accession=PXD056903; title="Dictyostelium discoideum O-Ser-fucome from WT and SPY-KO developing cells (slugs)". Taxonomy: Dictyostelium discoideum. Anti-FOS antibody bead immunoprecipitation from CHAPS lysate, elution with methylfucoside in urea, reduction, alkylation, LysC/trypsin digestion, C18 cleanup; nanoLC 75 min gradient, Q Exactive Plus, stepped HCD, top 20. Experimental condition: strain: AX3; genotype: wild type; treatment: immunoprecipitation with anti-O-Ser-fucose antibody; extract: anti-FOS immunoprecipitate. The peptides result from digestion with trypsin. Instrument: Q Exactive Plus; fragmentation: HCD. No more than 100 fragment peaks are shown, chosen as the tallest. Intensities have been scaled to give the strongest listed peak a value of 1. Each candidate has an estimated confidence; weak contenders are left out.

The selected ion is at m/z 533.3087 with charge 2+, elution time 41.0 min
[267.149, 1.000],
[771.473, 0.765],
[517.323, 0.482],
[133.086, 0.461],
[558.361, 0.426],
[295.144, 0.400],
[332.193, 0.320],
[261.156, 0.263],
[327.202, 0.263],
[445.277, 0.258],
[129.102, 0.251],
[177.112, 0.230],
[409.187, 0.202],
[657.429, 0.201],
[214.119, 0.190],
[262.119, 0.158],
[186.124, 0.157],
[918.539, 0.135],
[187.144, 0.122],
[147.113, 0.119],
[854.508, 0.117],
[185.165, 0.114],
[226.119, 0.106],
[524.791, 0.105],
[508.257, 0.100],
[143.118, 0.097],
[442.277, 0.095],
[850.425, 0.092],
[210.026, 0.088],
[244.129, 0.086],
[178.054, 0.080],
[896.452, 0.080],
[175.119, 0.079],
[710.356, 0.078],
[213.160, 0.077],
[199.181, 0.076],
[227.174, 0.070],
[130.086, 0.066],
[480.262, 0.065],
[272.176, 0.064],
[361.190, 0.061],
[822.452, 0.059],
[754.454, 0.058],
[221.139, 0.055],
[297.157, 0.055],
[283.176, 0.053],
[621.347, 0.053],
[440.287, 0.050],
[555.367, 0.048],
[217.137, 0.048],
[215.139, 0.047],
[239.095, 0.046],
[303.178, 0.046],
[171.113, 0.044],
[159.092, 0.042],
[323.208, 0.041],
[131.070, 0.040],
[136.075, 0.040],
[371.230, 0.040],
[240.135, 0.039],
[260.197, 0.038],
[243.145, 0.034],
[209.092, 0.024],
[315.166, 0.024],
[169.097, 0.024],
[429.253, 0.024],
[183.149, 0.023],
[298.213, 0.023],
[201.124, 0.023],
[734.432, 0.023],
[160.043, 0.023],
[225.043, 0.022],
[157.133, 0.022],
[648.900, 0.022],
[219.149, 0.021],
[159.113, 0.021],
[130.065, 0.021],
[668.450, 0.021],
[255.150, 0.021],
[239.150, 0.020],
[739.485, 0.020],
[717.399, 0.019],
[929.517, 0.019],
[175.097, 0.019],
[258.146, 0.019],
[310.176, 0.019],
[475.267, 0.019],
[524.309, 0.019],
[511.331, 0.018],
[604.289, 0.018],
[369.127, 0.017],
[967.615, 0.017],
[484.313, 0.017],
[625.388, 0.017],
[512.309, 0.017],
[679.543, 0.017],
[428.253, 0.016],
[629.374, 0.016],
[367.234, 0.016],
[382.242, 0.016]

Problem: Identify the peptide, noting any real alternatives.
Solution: FFNVLLANK - secure

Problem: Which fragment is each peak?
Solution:
129.102 → y1-H2O
130.086 → y1-NH3
147.113 → y1
186.124 → int(NV-CO)
199.181 → int(LL-CO)
214.119 → int(NV)
227.174 → int(LL)
243.145 → y2-H2O
244.129 → y2-NH3
261.156 → y2
262.119 → int(FN)
267.149 → a2
295.144 → b2
298.213 → int(LLA)
315.166 → y3-NH3
327.202 → int(NVL)
332.193 → y3
361.190 → int(FNV)
409.187 → b3
428.253 → y4-NH3
440.287 → int(NVLL)
445.277 → y4
480.262 → a4
508.257 → b4
524.309 → precursor-H2O++
524.791 → precursor-NH3++
558.361 → y5
657.429 → y6
717.399 → b6-NH3
754.454 → y7-NH3
771.473 → y7
918.539 → y8
Probable second peptide in the scan: IVDALLPIGR, charge 2, m/z 533.83; its peaks: y1 175.119, b2 213.160, y4 442.277, b5 512.309, b6 625.388, y6 668.450, y7 739.485, y8 854.508